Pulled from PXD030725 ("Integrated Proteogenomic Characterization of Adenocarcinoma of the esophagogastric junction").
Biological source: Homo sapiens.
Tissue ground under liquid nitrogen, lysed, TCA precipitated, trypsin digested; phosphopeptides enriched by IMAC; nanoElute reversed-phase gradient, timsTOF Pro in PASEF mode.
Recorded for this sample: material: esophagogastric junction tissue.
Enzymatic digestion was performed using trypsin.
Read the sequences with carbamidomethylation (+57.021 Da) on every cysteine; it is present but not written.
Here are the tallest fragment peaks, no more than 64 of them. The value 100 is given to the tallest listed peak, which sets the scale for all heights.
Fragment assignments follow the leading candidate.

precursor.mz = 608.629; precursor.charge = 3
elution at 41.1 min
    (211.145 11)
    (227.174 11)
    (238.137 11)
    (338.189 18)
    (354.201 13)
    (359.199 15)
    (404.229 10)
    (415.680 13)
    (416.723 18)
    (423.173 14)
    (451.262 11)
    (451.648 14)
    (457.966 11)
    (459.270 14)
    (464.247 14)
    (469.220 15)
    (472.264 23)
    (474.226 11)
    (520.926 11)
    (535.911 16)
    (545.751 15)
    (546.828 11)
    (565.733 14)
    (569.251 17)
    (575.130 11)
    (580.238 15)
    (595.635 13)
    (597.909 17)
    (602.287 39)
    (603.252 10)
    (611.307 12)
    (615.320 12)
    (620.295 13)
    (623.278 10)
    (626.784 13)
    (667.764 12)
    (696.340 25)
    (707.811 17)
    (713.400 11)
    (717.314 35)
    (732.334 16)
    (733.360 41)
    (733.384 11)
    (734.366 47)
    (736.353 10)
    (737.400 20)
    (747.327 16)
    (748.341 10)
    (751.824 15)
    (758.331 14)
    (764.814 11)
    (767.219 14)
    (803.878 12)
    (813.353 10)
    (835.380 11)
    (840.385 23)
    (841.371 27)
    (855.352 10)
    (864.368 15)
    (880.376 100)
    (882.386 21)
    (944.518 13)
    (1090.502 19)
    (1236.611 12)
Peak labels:
y7	880.38
b6	734.37
y5	602.29
y6	717.31
y9	1090.50
y3	359.20
b8-NH3^2	464.25
b8	944.52
y4	474.23
Candidate: [Gln->pyro-Glu]-QLMHQLPIYDQDPSR
Reliability: 0.90
Monoisotopic mass: 1822.8672 Da | Explained intensity: 27% | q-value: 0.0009